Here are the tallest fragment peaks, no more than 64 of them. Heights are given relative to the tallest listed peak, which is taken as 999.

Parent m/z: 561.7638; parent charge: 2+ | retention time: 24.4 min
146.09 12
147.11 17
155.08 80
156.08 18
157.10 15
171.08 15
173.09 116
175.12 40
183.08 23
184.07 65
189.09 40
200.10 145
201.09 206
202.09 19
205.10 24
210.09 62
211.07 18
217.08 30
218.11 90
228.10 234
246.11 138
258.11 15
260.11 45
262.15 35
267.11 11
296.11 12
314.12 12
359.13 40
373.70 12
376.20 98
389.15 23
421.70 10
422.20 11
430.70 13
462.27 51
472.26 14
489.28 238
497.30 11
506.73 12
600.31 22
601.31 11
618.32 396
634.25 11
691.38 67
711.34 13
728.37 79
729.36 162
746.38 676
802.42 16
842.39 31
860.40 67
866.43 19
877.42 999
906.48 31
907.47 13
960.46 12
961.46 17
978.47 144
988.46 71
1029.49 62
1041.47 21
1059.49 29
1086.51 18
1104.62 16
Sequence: (cam)-STMQELNSR (0.85) / none of these (0.15)
Mods: carbamidomethylation on the N-terminus | Theoretical neutral mass: 1121.5135 Da | Error: -0.4 ppm | Taxon: Homo sapiens
Identified fragments:
146.09 12 none
147.11 17 none
155.08 80 none
156.08 18 none
157.10 15 none
171.08 15 none
173.09 116 none
175.12 40 y1+
183.08 23 none
184.07 65 none
189.09 40 none
200.10 145 none
201.09 206 none
202.09 19 none
205.10 24 none
210.09 62 none
211.07 18 none
217.08 30 none
218.11 90 a2+
228.10 234 b2-H2O+
246.11 138 b2+
258.11 15 internal QE
260.11 45 internal MQ
262.15 35 y2+
267.11 11 none
296.11 12 none
314.12 12 none
359.13 40 none
373.70 12 y6++
376.20 98 y3+
389.15 23 internal MQE
421.70 10 none
422.20 11 none
430.70 13 y7-NH3++
462.27 51 none
472.26 14 y4-NH3+
489.28 238 y4+
497.30 11 none
506.73 12 none
600.31 22 y5-H2O+
601.31 11 none
618.32 396 y5+
634.25 11 b5+
691.38 67 none
711.34 13 none
728.37 79 y6-H2O+
729.36 162 y6-NH3+
746.38 676 y6+
802.42 16 none
842.39 31 none
860.40 67 y7-NH3+
866.43 19 none
877.42 999 y7+
906.48 31 none
907.47 13 none
960.46 12 y8-H2O+
961.46 17 none
978.47 144 y8+
988.46 71 none
1029.49 62 none
1041.47 21 none
1059.49 29 none
1086.51 18 none
1104.62 16 none

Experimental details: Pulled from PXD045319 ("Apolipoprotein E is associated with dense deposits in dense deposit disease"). The sample was obtained from Homo sapiens. The sample: material: laser-microdissected glomeruli (FFPE kidney biopsy); clinical group: dense deposit disease. For digestion, trypsin was used.